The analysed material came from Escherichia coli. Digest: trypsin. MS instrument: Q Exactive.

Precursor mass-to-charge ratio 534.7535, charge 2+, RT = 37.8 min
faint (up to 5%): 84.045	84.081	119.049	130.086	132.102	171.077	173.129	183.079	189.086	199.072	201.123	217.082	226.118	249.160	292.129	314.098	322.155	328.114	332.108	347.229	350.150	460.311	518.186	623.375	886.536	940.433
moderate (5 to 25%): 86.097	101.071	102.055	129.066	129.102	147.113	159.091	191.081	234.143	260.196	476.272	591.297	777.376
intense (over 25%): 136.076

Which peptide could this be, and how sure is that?
1. GAYWDSEIK (prob. 99%)

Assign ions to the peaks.
imm(E-H2O) 84.045
imm(K-NH3) 84.081
imm(L/I) 86.097
a2 101.071
imm(E) 102.055
b2 129.066
y1-H2O 129.102
y1-NH3 130.086
imm(Y) 136.076
y1 147.113
imm(W) 159.091
int. SE-CO 189.086
int. SE-H2O 199.072
int. SE 217.082
y2 260.196
b3 292.129
int. DSE-H2O 314.098
int. YW-CO 322.155
int. DSE 332.108
int. YW 350.150
y4 476.272
int. WDSE 518.186
y5 591.297
y6 777.376
y7 940.433

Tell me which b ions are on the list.
b2 and b3.